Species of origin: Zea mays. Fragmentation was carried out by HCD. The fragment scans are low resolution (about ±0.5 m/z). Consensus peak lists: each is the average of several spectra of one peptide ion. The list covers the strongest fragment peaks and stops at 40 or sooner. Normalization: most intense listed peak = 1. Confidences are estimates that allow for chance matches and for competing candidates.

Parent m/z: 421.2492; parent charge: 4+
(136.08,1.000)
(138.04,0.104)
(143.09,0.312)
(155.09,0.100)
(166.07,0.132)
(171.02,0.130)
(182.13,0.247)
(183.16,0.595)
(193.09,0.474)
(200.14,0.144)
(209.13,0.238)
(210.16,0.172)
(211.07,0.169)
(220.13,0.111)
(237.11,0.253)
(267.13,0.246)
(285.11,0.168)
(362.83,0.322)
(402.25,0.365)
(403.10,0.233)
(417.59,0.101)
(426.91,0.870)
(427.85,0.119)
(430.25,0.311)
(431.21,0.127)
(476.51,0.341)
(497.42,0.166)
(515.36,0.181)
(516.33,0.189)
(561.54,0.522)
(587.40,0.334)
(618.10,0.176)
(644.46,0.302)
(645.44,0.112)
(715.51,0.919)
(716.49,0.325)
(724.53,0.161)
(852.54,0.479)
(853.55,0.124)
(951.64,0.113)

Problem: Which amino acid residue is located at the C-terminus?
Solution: K (lysine).

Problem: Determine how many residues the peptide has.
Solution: Length: 15 residues.

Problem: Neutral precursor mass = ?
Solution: 1680.968 Da, the result of (m/z minus 1.00728) times 4.

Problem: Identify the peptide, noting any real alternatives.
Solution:
#1 QVGYLGIVHAEVLRK (firm, 99%)

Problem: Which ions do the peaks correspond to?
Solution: 136.08 [imm(Y)] | 715.51 [y6] | 426.91 [y7^2] | 561.54 [y10^2] | 852.54 [y7] | 476.51 [y8^2] | 716.49 [y6+i] | 430.25 [b4-18] | 644.46 [y5] | 267.13 [b3-18] | 515.36 [y4] | 618.10 [y11^2] | 285.11 [b3 or y7^3] | 497.42 [y4-18] | 200.14 [a2] | 853.55 [y7+i] | 951.64 [y8] | 645.44 [y5+i]

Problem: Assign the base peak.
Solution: The peak at m/z 136.08 is assigned to imm(Y), which represents the immonium ion of tyrosine.

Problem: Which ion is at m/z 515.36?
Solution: Assignment for m/z 515.36: y4, i.e. the last 4 residues (VLRK), charge 1+.

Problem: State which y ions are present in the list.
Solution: y4, y5, y6, y7, y8, y10 and y11.